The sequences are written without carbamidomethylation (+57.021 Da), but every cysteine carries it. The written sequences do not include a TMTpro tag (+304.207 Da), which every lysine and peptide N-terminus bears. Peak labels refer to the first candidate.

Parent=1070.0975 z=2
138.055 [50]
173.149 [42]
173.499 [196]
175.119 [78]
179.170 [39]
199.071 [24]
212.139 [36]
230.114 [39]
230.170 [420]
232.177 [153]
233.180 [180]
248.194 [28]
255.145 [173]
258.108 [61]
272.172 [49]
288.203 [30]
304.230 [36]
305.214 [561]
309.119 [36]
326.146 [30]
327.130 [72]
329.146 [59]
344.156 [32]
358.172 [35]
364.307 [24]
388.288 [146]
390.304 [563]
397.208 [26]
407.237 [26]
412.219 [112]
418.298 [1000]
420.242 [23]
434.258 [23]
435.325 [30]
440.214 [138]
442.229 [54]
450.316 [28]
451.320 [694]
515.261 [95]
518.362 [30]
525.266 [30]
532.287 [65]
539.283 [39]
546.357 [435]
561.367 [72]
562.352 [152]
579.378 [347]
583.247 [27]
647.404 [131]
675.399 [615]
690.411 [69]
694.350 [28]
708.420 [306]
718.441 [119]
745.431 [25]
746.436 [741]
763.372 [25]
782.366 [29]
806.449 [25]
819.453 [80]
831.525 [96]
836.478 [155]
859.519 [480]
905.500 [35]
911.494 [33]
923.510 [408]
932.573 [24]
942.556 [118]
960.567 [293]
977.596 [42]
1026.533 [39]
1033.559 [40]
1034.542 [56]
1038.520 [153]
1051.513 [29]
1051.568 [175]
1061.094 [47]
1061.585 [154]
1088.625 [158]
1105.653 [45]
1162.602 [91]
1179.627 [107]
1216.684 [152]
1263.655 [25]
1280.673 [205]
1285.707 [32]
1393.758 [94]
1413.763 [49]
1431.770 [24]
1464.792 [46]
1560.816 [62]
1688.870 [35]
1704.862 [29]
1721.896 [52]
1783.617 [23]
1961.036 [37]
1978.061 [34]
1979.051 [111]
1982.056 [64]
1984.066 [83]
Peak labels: 418.298 (b1+), 746.436 (b4+), 451.320 (y1+), 675.399 (b3+), 390.304 (a1+), 305.214 (intact tag), 859.519 (b5+), 546.357 (b2+), 923.510 (y5+), 579.378 (y2+), 708.420 (y3+), 960.567 (b6+), 1280.673 (y8+), 1051.568 (y6+), 1088.625 (b7+), 836.478 (y4+), 1061.585 (precursor-NH3++), 1216.684 (b8+), 562.352 (y2-NH3+), 647.404 (a3+), 718.441 (a4+), 942.556 (b6-H2O+), 1179.627 (y7+), 831.525 (a5+), 1393.758 (y9+), 1162.602 (y7-NH3+), 819.453 (y4-NH3+), 561.367 (y2-H2O+), 690.411 (y3-H2O+), 1560.816 (b11+), 258.108 (QE internal), 329.146 (QEA internal), 1034.542 (y6-NH3+), 442.229 (QEAL internal), 1721.896 (y12+), 1413.763 (b10-H2O+), 1061.094 (precursor-H2O++), 1464.792 (y10+), 1033.559 (y6-H2O+), 230.114 (TQ internal), 358.172 (TQQ internal), 905.500 (y5-H2O+), 1688.870 (b12+), 1285.707 (b9-H2O+), 344.156 (QQS internal), 518.362 (a2+), 326.146 (QQS-H2O internal), 1704.862 (y12-NH3+), 1263.655 (y8-NH3+), 1431.770 (b10+), 932.573 (a6+)
Proposed sequence: IQEALTQQSQEQK
How sure: 99%
Theoretical neutral mass: 2138.1828 Da | Error: -1.1 ppm | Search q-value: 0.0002 | Residues whose order the peaks leave open: none

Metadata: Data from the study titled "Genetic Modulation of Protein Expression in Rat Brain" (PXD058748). Taxon: Rattus norvegicus. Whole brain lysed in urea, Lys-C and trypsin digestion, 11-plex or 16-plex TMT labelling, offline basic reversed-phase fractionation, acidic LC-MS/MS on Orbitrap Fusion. Sample details: material: whole brain. Protease for the digest: trypsin. Instrument and fragmentation method: Orbitrap Fusion, HCD.